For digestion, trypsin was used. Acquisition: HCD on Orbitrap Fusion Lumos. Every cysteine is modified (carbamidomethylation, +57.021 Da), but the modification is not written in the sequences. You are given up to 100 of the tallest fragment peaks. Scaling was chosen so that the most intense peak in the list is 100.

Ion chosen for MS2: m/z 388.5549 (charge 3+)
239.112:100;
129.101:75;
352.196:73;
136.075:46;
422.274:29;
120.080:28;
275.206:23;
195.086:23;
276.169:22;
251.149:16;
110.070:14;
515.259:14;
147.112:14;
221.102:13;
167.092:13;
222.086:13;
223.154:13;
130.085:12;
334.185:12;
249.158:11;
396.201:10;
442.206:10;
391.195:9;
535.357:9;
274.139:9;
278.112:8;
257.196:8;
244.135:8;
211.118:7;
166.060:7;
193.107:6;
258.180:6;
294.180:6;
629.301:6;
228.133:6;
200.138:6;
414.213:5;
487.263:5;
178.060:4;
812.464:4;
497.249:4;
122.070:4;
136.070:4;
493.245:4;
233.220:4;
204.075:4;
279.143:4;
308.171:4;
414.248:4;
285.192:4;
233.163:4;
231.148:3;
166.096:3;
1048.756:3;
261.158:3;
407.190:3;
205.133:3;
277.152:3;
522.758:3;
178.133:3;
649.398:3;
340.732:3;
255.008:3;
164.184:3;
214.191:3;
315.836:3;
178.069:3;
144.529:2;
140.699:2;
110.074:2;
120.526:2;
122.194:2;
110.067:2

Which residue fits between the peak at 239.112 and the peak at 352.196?
The residue mass of leucine or isoleucine (L/I) is 113.084, which matches the gap of 113.084.

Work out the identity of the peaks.
y1 (147.11); y2 (275.21); y3 (422.27); y4 (535.36); y5 (649.40); y6 (812.46); b2 (239.11); b3 (352.20); b4 (515.26); b5 (629.30); y1-H2O (129.10); y1-NH3 (130.09); y2-H2O (257.20); y2-NH3 (258.18); b2-H2O (221.10); b3-H2O (334.19); b4-H2O (497.25); a2 (211.12); a4 (487.26); int NL-CO (200.14); int HL-CO (223.15); int NL (228.13); int LF-CO (233.16); int LY-CO (249.16); int HL (251.15); int LF (261.16); int FK (276.17); int LY (277.15); int YN (278.11); int LYN (391.20); int HLY (414.21); immonium H (110.07); immonium F (120.08); immonium Y (136.08)

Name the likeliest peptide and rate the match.
THLYNLFKK [0.99]

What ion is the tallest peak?
m/z 239.112 is b2: the first 2 residues (TH), charge 1+.